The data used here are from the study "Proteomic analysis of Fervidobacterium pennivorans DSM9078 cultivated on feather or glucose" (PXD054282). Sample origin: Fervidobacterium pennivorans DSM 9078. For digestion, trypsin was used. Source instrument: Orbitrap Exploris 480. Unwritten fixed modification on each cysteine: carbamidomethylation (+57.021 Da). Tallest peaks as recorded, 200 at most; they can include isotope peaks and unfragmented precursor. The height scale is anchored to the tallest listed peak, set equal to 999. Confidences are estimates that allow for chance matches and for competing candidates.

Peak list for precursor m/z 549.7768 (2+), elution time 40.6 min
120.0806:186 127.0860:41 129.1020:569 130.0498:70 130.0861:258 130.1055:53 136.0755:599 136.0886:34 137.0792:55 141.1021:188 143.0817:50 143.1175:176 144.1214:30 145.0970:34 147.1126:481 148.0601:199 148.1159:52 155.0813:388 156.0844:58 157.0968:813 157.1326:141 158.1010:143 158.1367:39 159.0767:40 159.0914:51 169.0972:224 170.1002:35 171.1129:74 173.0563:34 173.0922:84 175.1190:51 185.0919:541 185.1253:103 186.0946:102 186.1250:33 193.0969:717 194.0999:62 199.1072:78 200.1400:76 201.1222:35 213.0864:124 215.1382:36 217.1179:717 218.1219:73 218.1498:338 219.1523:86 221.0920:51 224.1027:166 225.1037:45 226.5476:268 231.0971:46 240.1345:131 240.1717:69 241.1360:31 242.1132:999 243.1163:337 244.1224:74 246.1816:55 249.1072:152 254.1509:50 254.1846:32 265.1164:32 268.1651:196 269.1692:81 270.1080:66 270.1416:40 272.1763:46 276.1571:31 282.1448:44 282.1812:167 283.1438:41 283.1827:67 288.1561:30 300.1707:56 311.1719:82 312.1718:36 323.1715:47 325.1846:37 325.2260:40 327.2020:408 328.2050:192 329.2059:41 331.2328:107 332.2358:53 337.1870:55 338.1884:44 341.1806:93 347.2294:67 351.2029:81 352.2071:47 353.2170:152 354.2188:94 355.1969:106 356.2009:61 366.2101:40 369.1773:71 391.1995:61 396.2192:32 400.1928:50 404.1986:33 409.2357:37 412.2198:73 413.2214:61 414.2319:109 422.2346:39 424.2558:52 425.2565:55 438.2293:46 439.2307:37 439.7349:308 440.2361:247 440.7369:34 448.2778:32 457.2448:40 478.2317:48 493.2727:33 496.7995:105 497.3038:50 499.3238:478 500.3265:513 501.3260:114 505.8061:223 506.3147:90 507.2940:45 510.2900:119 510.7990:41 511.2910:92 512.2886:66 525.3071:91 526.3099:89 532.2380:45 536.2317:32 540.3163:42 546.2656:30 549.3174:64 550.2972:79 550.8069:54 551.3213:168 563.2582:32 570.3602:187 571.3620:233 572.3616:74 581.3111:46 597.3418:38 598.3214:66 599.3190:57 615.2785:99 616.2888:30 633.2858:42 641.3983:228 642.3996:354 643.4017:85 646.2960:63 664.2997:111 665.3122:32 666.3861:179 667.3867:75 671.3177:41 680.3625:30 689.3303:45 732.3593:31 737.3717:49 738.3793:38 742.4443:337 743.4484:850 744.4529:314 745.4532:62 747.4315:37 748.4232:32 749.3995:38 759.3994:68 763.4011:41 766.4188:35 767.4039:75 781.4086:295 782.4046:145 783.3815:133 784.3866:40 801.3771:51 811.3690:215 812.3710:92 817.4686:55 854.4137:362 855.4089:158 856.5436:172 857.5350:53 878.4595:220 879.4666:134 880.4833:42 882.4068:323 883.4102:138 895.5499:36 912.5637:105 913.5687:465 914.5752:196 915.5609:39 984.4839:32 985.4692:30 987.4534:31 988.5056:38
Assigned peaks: y1 +K = 147.1126, y2 +V = 246.1816, y3 +T = 347.2294, y4 +Y = 510.2900, y6 +GV = 666.3861, y7 +D = 781.4086, y8 +P = 878.4595, y8++ = 439.7349, b2 +GY = 221.0920, y1-H2O = 129.1020, y1-NH3 = 130.0861, y6-NH3++ = 325.1846, y7-H2O = 763.4011, a2 = 193.0969, imm Y = 136.0755, y1-H2O M+1 = 130.1055, imm Y M+1 = 137.0792, y1 M+1 = 148.1159, a2 M+1 = 194.0999, y8++ M+1 = 440.2361, y8++ M+2 = 440.7369, y6 M+1 = 667.3867, y8 M+1 = 879.4666
Hits:
1. GYPDGVYTVK (prob. 0.99)
Formula: C51H75N11O16; Share of listed intensity explained: 18%; Neutral mass: 1097.539 Da
Apparently also in the isolation window: SPGLTAAPAIAK (2+, m/z 548.82): b2 = 185.0919, y2 = 218.1498, b3 = 242.1132, y3 = 331.2328, b4 = 355.1969, y5 = 499.3238, y6 = 570.3602, b7 = 598.3214, y7 = 641.3983, y8 = 742.4443